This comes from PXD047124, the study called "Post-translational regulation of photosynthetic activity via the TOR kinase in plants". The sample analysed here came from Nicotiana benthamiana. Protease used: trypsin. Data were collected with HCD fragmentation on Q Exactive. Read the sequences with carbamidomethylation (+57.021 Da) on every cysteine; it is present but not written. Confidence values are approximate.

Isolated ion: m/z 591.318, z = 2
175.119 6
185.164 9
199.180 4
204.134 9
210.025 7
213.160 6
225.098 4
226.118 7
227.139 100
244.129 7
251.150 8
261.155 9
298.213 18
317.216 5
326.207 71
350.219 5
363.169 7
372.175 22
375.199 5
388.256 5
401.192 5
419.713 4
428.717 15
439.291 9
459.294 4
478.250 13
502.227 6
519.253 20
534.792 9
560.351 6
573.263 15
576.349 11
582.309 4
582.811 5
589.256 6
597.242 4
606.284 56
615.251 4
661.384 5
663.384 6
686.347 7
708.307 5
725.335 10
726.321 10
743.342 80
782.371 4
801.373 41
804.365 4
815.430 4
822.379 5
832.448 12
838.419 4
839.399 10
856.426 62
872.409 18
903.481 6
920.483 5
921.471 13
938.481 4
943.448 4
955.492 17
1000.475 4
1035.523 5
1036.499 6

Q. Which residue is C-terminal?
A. K = lysine.

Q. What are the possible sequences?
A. (ac)-ALVLHSGSNNK
Confidence: very high, 99%
Runners-up: none

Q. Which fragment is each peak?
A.
185.164 → internal LV-CO
213.160 → internal LV
225.098 → internal HS
227.139 → b2
244.129 → y2-NH3
251.150 → internal LH
261.155 → y2
298.213 → a3
326.207 → b3
350.219 → internal VLH
363.169 → y7-H2O^2+
372.175 → y7^2+
375.199 → y3
419.713 → y8-H2O^2+
428.717 → y8^2+
439.291 → b4
478.250 → y9^2+
502.227 → y5-NH3
519.253 → y5
534.792 → y10^2+
576.349 → b5
582.309 → prec-H2O^2+
582.811 → prec-H2O^2+ iso1
589.256 → y6-NH3
606.284 → y6
663.384 → b6
725.335 → y7-H2O
726.321 → y7-NH3
743.342 → y7
838.419 → y8-H2O
839.399 → y8-NH3
856.426 → y8
921.471 → b9
955.492 → y9
1035.523 → b10

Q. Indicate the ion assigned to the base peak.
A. m/z 227.139 is labelled b2, which refers to the first 2 residues (AL), charge 1+.

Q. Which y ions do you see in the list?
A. y2, y3, y5, y6, y7, y8, y9 and y10.